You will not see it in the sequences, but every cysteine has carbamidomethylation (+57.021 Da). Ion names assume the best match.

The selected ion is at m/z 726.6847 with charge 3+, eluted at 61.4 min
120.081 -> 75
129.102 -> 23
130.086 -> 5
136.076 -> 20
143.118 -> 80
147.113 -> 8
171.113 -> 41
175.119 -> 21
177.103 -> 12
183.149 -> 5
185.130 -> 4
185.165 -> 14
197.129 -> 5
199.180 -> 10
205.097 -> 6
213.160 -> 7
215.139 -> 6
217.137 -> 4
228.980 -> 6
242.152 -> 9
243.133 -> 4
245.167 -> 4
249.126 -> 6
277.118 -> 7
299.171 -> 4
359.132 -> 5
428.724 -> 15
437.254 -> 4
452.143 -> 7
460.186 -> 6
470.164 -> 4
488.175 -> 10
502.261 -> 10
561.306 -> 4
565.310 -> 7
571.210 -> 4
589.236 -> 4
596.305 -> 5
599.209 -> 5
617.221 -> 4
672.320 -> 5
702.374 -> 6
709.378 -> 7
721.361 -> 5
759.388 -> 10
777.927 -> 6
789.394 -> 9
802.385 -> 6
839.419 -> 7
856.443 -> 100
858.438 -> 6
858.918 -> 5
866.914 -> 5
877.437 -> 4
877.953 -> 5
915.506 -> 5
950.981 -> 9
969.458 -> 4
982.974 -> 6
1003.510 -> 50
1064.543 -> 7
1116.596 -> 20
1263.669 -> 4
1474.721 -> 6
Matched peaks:
175.119  y(1) +R
437.254  y(3) +YV
565.310  y(4) +Q
702.374  y(5) +H
759.388  y(6) +G
856.443  y(7) +P
428.724  y(7)^2
1003.510  y(8) +F
502.261  y(8)^2
1116.596  y(9) +I
1263.669  y(10) +F
1474.721  y(13) +N[Ammonia-loss]GG
802.385  y(14)^2 +E
866.914  y(15)^2 +E
171.113  b(2) +GI
242.152  b(3) +A
299.171  b(4) +G
839.419  y(7)-NH3
143.118  a(2)
177.103  int GF-CO
185.130  int IA
205.097  int GF
249.126  int FE-CO
277.118  int FE
120.081  immonium F
136.076  immonium Y
Candidate peptides:
1. GIAGFEEN[Ammonia-loss]GGFIFPGHQYVR (confidence 0.70)
2. anything else (confidence 0.30)

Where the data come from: Sample conditions: organism: Metallosphaera javensis; material: whole cells; treatment: none (host monoculture). Digestion protease: trypsin. Precursors were fragmented using HCD; instrument: Orbitrap Exploris 480.